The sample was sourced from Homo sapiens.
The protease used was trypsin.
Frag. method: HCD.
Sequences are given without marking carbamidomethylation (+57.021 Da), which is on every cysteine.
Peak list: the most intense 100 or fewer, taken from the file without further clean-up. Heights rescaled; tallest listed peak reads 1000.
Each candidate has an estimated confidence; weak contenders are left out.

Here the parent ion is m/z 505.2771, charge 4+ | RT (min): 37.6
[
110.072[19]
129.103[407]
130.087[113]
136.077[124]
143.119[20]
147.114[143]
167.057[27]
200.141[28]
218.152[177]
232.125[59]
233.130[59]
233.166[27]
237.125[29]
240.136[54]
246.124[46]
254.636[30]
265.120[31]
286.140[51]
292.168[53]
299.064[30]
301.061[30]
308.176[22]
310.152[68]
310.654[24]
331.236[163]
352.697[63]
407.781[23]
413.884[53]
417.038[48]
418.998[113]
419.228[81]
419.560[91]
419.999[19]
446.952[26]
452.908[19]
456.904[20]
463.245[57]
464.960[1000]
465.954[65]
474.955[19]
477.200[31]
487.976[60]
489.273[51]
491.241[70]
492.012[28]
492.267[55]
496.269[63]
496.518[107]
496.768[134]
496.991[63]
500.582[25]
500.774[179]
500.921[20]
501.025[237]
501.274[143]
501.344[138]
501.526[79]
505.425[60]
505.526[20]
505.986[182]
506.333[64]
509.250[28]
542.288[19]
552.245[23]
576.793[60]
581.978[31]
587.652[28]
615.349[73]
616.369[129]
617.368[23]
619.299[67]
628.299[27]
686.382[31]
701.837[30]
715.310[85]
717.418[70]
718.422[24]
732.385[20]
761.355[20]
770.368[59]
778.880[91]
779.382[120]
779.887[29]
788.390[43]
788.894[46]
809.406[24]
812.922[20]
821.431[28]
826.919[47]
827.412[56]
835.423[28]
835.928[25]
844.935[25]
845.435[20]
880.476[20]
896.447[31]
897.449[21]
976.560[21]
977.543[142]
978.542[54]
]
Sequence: EKNHQLYKPYTN(+0.98)GIIAK
P(correct): 0.99
Next best: none
Modifications: deamidation on N12
Chemical formula: C92H144N24O27
From protein: Glycerol-3-phosphate acyltransferase 4 (GPAT4, Q86UL3)
Position in protein: 67-83
Measured neutral mass: 2017.079 Da
Order not shown by the fragments: E1-K2, N3-H4, Q5-K8, G13-I14
Ions assigned: y_1-H2O+ = 129.103, prec-NH3++++ = 501.025, prec-H2O++++ = 500.774, y_2+ = 218.152, y_3+ = 331.236, prec-NH3++++ iso1 = 501.274, y_1+ = 147.114, y_9+ = 977.543, y_5+ = 501.344, y_6+ = 616.369, Y immonium = 136.077, b_13-NH3++ = 779.382, y_1-NH3+ = 130.087, b_13-H2O++ = 778.880, prec-NH3++++ iso2 = 501.526, y_7+ = 717.418, b_4-H2O+ = 491.241, b_5-H2O++ = 310.152, b_5-H2O+ = 619.299, y_9+ iso1 = 978.542, b_2-H2O+ = 240.136, y_9++ = 489.273, int N(+0.98)GI = 286.140, b_4-H2O++ = 246.124, int PYTN(+0.98) = 477.200, b_13-NH3++ iso1 = 779.887, b_4+ = 509.250, b_14-H2O++ = 835.423, y_15+++ = 587.652, y_2-H2O+ = 200.141, b_14-H2O++ iso1 = 835.928, b_5-H2O++ iso1 = 310.654, y_7+ iso1 = 718.422, y_6+ iso1 = 617.368, y_8+ = 880.476, b_6-H2O+ = 732.385, H immonium = 110.072